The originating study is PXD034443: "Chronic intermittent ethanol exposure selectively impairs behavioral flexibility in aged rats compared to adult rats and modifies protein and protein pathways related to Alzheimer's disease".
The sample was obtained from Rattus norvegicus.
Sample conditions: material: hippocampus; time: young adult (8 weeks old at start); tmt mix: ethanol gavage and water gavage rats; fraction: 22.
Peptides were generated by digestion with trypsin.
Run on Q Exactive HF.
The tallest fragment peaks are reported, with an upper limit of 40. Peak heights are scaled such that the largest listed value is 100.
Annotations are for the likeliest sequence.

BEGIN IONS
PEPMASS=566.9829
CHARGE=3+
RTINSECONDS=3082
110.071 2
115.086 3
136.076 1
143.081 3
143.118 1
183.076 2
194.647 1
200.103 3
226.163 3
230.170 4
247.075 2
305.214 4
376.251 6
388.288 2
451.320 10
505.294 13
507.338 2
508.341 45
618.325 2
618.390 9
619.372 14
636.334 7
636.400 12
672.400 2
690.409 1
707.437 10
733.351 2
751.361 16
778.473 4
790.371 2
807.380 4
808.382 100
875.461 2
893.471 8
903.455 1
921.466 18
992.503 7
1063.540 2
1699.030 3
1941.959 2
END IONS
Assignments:
808.382	b5
508.341	y2
921.466	b6
751.361	b4
619.372	y3-NH3
505.294	b2
636.400	y3
707.437	y4
451.320	y1
618.390	y3-H2O
893.471	a6
992.503	b7
636.334	b3
376.251	b1
778.473	y5
305.214	cleaved tag
200.103	AQ internal
143.081	AA internal
115.086	AA-CO internal
226.163	y1 2+
618.325	b3-H2O
1063.540	b8
247.075	MN(deam) internal
733.351	b4-H2O
790.371	b5-H2O
690.409	y4-NH3
903.455	b6-H2O
Peptide: (tmtpro)-AEMN(deam)GLAAQGK(tmtpro)
How sure: 99%
Monoisotopic mass: 1697.9268 Da | Bonds covered: 10 of 10 | Protein match: Fructose-bisphosphate aldolase C (Aldoc, P09117) | Neutral mass: 1697.927 Da | Stretches of unproven order: none